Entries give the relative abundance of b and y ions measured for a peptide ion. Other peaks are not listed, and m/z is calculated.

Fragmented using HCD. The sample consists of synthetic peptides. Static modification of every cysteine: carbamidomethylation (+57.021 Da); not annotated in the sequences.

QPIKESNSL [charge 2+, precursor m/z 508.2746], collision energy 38
[132.102,100] "y1",
[219.134,86] "y2",
[226.119,6] "b2",
[333.177,9] "y3",
[442.727,6] "b8++",
[677.346,29] "y6",
[683.372,15] "b6",
[790.430,13] "y7",
[884.447,12] "b8",
[887.483,52] "y8"

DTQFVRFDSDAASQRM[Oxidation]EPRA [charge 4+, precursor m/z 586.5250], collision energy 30
[217.082,15] "b2",
[343.209,21] "y3",
[345.140,5] "b3",
[492.209,2] "b4",
[495.743,6] "y8++",
[531.261,8] "y9++",
[548.757,2] "b9++",
[566.780,23] "y10++",
[584.941,21] "y15+++",
[617.964,42] "y16+++",
[624.294,8] "y11++",
[666.987,100] "y17+++",
[667.810,14] "y12++",
[709.673,90] "y18+++",
[725.323,4] "y13++",
[798.857,5] "y14++"

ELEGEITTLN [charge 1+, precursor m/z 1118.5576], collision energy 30
[133.061,9] "y1",
[243.134,54] "b2",
[246.145,26] "y2",
[347.193,12] "y3",
[372.177,27] "b3",
[429.198,57] "b4",
[448.240,16] "y4",
[558.241,100] "b5",
[671.325,43] "b6",
[772.372,12] "b7",
[873.420,13] "b8"

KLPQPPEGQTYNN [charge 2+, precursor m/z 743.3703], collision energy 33
[133.061,53] "y1",
[242.186,35] "b2",
[247.104,90] "y2",
[339.239,8] "b3",
[410.167,14] "y3",
[467.298,90] "b4",
[538.790,14] "b10++",
[564.350,6] "b5",
[790.446,4] "b7",
[847.467,10] "b8",
[922.390,14] "y8",
[975.526,27] "b9",
[1019.443,100] "y9",
[1076.573,24] "b10",
[1239.637,22] "b11"

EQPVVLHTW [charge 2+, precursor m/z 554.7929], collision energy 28
[205.097,15] "y1",
[258.108,31] "b2",
[306.145,8] "y2",
[426.242,85] "y7++",
[443.204,18] "y3",
[490.272,1] "y8++",
[556.288,17] "y4",
[655.356,29] "y5",
[754.425,8] "y6",
[851.477,100] "y7"

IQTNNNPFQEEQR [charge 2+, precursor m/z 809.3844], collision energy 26
[175.119,8] "y1",
[242.150,36] "b2",
[303.178,13] "y2",
[343.198,8] "b3",
[432.220,15] "y3",
[457.241,2] "b4",
[561.263,26] "y4",
[571.283,6] "b5",
[581.268,2] "y9++",
[638.289,2] "y10++",
[685.326,14] "b6",
[688.813,23] "y11++",
[689.321,28] "y5",
[752.842,8] "y12++",
[836.390,7] "y6",
[933.442,100] "y7",
[1047.485,23] "y8",
[1057.506,2] "b9",
[1161.528,13] "y9",
[1186.549,2] "b10",
[1275.571,16] "y10",
[1315.591,2] "b11",
[1376.619,44] "y11"

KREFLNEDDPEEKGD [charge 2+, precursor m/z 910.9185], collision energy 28
[285.203,1] "b2",
[319.161,31] "y3",
[414.246,3] "b3",
[448.204,17] "y4",
[561.314,3] "b4",
[574.273,4] "b9++",
[674.299,86] "y6",
[687.320,6] "b11++",
[751.842,25] "b12++",
[788.441,5] "b6",
[789.326,14] "y7",
[815.889,58] "b13++",
[844.400,32] "b14++",
[846.871,6] "y14++",
[904.353,3] "y8",
[917.484,5] "b7",
[1032.511,26] "b8",
[1147.538,100] "b9",
[1373.633,10] "b11",
[1502.676,6] "b12"